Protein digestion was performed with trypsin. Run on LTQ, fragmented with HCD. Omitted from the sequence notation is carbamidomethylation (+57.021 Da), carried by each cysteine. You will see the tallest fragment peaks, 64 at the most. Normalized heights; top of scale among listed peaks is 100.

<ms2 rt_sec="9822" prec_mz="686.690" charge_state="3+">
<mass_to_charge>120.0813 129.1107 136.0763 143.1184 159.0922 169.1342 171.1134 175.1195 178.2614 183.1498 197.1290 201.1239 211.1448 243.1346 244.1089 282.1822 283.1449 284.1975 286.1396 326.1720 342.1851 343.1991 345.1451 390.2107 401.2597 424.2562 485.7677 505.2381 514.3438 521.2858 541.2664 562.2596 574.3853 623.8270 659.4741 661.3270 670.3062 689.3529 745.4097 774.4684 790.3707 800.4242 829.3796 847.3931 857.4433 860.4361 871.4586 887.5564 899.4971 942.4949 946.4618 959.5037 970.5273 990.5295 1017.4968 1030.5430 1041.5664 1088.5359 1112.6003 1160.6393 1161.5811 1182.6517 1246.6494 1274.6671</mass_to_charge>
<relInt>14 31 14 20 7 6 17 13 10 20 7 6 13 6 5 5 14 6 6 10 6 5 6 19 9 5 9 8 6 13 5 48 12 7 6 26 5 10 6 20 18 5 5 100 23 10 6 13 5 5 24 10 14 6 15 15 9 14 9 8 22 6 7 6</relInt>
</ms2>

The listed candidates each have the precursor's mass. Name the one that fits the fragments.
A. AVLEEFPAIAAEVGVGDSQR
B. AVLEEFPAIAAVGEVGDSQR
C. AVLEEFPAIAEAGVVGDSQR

The answer is B. The b and y ions that match come to 15 for A, 17 for B and 13 for C.

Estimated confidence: near certain
Identified fragments:
175.1195	y1
390.2107	y3
505.2381	y4
562.2596	y5
661.3270	y6
790.3707	y7
847.3931	y8
946.4618	y9
1017.4968	y10
1088.5359	y11
171.1134	b2
284.1975	b3
689.3529	b6
857.4433	b8
970.5273	b9
1041.5664	b10
1112.6003	b11
829.3796	y8-H2O
143.1184	a2
243.1346	int(LE)
282.1822	int(PAI)
286.1396	int(VGE)
424.2562	int(PAIAA)
120.0813	imm. F